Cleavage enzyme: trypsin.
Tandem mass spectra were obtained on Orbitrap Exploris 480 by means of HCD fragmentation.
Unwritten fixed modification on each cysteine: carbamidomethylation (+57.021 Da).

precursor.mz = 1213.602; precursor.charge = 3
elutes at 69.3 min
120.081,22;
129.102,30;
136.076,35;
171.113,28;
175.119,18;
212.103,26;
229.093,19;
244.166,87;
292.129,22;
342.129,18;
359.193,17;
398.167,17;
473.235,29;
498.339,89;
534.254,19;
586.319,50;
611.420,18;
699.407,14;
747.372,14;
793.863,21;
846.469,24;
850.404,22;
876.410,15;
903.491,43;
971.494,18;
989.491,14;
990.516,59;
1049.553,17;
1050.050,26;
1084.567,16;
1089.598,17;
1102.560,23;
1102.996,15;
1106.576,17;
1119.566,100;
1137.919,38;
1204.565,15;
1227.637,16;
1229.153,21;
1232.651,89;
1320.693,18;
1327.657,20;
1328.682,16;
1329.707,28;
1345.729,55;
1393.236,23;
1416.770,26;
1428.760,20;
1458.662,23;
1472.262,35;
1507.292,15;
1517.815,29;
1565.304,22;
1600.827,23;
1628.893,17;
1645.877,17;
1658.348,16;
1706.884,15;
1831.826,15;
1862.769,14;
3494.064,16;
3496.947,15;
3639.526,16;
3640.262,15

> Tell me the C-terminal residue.
K (lysine).

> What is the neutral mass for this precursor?
That works out to 3637.784 Da: (m/z − 1.00728) × 3.

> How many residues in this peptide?
It has 33 residues.

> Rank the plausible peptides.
{"VASDPEDESVKETAQLMYQTALIESGFILNDPK": 0.99}

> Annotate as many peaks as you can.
{"120.08": "Imm-F", "129.10": "y1-H2O", "136.08": "Imm-Y", "171.11": "b2", "244.17": "y2", "292.13": "YQ internal", "342.13": "DPE internal", "359.19": "y3", "473.24": "y4", "586.32": "y5", "699.41": "y6", "793.86": "b15^2+", "846.47": "y7", "850.40": "b16^2+", "903.49": "y8", "990.52": "y9", "1103.00": "b20-H2O^2+", "1119.57": "y10", "1232.65": "y11", "1345.73": "y12", "1416.77": "y13", "1458.66": "b14", "1517.82": "y14", "1645.88": "y15"}